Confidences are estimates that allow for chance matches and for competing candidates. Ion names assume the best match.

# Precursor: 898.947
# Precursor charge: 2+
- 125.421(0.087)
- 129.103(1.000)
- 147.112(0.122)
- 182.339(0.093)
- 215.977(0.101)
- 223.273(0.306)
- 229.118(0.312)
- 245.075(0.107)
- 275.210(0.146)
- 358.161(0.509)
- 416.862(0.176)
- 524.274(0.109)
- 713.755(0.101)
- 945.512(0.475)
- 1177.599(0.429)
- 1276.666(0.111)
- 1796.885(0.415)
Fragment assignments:
147.112	y1
275.210	y2
945.512	y8
1177.599	y10
1276.666	y11
229.118	b2
358.161	b3
129.103	y1-H2O
1796.885	prec
245.075	internal DE
Peptide: LDEYVTMHEAFSVKK
Conf.: confident
Close rivals: none
Modified residues: none | Protein match: Uncharacterized protein (NVIE_027300, A0A060HVE3) | Protein positions: 66-80 | Species: Nitrososphaera viennensis

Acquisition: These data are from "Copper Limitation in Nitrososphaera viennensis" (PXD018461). The specimen is from Nitrososphaera viennensis EN76. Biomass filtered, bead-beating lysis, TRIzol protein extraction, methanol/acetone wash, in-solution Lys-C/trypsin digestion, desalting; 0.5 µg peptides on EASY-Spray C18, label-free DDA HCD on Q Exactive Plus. Recorded for this sample: strain: EN76; material: cells; treatment: copper limitation (TETA chelator); time: 13 days; extract: TRIzol protein extract. The proteins were cleaved with trypsin. The instrument used was Q Exactive Plus. Peaks come from MaxQuant's processed lists, in which most multiply charged fragments are given as 1+.